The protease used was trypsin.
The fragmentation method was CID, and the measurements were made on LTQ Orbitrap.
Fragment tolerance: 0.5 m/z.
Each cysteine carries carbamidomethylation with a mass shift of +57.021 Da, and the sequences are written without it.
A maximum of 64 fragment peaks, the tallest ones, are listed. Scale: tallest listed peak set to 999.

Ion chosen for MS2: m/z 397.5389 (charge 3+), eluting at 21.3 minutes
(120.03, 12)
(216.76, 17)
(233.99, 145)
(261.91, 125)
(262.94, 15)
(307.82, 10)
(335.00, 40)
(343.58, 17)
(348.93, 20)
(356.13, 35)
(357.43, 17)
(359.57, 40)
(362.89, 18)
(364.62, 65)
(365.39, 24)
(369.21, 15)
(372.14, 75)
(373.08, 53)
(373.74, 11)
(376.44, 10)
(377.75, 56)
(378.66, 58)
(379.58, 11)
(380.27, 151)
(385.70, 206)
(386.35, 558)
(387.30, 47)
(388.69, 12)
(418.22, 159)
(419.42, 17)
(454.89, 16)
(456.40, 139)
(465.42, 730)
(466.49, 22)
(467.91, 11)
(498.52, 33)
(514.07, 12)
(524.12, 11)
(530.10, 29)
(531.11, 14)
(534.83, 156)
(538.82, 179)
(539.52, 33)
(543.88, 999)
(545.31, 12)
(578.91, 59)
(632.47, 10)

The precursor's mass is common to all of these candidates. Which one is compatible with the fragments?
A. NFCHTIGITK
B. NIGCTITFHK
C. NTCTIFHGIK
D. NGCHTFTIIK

Candidate A.

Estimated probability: 0.99
Annotation: {"a2": 233.99, "b2": 261.91, "y7^2+": 385.70, "y4": 418.22, "y8-H2O^2+": 456.40, "y8^2+": 465.42, "y9^2+": 538.82}